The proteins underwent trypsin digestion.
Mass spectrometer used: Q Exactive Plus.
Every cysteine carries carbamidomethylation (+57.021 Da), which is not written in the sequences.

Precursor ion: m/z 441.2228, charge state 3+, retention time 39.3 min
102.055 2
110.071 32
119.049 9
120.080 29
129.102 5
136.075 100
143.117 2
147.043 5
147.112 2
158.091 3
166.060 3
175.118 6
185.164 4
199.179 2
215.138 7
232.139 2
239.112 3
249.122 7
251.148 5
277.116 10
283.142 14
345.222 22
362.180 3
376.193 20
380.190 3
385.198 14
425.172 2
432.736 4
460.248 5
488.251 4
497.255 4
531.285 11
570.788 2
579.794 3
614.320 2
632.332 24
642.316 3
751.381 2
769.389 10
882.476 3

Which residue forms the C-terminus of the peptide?
R (arginine).

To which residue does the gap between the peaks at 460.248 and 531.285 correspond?
A residue mass of 71.037, that of alanine (A), matches the observed gap of 71.037.

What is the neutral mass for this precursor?
Taking the proton mass 1.00728 off the m/z and then multiplying by 3 gives 1320.647 Da.

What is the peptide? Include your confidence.
#1 YFEIHTADLGR (very high, 99%)

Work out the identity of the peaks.
102.06 Imm-E, 110.07 Imm-H, 120.08 Imm-F, 136.08 Imm-Y, 158.09 y1-NH3, 175.12 y1, 232.14 y2, 239.11 HT internal, 249.12 FE-CO internal, 251.15 IH internal, 277.12 FE internal, 283.14 a2, 345.22 y3, 362.18 EIH-H2O internal, 376.19 y7-H2O^2, 380.19 EIH internal, 385.20 y7^2, 425.17 HTAD internal, 432.74 y8-H2O^2, 460.25 y4, 497.26 y9-H2O^2, 531.29 y5, 570.79 y10-H2O^2, 579.79 y10^2, 614.32 y6-H2O, 632.33 y6, 751.38 y7-H2O, 769.39 y7, 882.48 y8

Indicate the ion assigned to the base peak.
m/z 136.075: Imm-Y, the immonium ion of tyrosine.

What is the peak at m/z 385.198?
m/z 385.198 represents y7^2, namely the last 7 residues (HTADLGR), charge 2+.